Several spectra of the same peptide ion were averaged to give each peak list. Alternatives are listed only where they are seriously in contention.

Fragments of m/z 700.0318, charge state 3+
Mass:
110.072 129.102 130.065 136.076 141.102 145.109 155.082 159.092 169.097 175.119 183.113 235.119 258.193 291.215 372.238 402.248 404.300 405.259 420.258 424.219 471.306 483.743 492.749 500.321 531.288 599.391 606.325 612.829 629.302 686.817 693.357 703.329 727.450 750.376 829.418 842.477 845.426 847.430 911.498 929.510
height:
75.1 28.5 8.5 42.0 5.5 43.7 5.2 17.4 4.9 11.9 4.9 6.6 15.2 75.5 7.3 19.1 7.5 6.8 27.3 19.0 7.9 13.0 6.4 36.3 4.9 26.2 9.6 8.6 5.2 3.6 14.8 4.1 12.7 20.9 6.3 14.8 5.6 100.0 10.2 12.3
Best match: [iTRAQ4plex]-ILEVQNSWHPGSGEEK[iTRAQ4plex], probability 99%
PTMs: an iTRAQ 4-plex tag on the N-terminus and an iTRAQ 4-plex tag on K16 | Chemical formula: C87[13C]6H144N24[15N]2O29 | Intensity explained: 76% | Cleavages seen: 12 of 15
Ions assigned:
m/z 847.430: y7
m/z 291.215: y1
m/z 110.072: imm H
m/z 145.109: cleaved tag
m/z 500.321: b3
m/z 420.258: y2
m/z 599.391: b4
m/z 750.376: y6
m/z 402.248: y2-H2O
m/z 424.219: y7(2+)
m/z 159.092: imm W
m/z 258.193: b1
m/z 693.357: y5
m/z 483.743: y8-H2O(2+)
m/z 727.450: b5
m/z 911.498: b7-NH3
m/z 606.325: y4
m/z 235.119: internal HP
m/z 492.749: y8(2+)
m/z 829.418: y7-H2O
m/z 629.302: y10(2+)
m/z 155.082: internal PG
m/z 531.288: y3-H2O

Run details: This one is from Plasmodium falciparum. Frag. method: HCD.